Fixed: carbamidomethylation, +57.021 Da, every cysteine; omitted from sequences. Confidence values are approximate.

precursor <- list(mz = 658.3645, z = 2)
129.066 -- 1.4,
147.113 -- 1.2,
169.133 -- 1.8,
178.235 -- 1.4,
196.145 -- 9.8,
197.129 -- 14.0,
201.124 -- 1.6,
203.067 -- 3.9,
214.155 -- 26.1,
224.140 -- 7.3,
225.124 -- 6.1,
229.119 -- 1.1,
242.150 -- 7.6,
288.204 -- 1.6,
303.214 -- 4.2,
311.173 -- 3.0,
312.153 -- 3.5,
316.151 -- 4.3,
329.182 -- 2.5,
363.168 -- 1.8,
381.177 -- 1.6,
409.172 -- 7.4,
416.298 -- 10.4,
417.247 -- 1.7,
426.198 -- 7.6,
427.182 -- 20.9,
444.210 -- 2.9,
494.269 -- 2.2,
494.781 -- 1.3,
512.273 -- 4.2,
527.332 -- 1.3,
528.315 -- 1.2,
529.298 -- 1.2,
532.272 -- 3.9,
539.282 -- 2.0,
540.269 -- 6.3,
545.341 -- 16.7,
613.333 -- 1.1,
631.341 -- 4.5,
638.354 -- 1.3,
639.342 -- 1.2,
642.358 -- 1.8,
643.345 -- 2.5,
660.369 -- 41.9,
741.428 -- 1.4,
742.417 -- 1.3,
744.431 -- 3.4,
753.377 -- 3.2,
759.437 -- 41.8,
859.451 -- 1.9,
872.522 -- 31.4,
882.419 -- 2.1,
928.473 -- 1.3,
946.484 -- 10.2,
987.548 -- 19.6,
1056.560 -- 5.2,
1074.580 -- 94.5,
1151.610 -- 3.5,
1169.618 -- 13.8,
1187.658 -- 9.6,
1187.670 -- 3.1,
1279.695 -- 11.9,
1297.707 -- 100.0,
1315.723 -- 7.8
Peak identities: 147.113 -> y1; 303.214 -> y2; 416.298 -> y3; 545.341 -> y4; 660.369 -> y5; 759.437 -> y6; 872.522 -> y7; 987.548 -> y8; 1074.580 -> y9; 1187.658 -> y10; 242.150 -> b2; 329.182 -> b3; 444.210 -> b4; 1169.618 -> b10; 527.332 -> y4-18; 528.315 -> y4-17; 642.358 -> y5-18; 643.345 -> y5-17; 741.428 -> y6-18; 742.417 -> y6-17; 1056.560 -> y9-18; 224.140 -> b2-18; 225.124 -> b2-17; 311.173 -> b3-18; 312.153 -> b3-17; 426.198 -> b4-18; 427.182 -> b4-17; 539.282 -> b5-18; 540.269 -> b5-17; 638.354 -> b6-18; 639.342 -> b6-17; 753.377 -> b7-18; 882.419 -> b8-18; 1151.610 -> b10-18; 214.155 -> a2; 1315.723 -> precursor; 201.124 -> int LS; 203.067 -> int SD; 229.119 -> int DL; 316.151 -> int LSD
Call: QLSDLVDEIRK
Match confidence: near certain
Elemental formula: C56H98N16O20; Calculated mass: 1314.7143 Da; Intensity explained: 69%; Backbone bonds with an ion: 10 of 10

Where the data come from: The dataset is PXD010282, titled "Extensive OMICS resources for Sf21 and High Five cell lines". Organisms in this study: Spodoptera frugiperda and Trichoplusia ni. The protease used was trypsin. Fragment m/z values are singly charged equivalents where a charge could be assigned, and as recorded otherwise.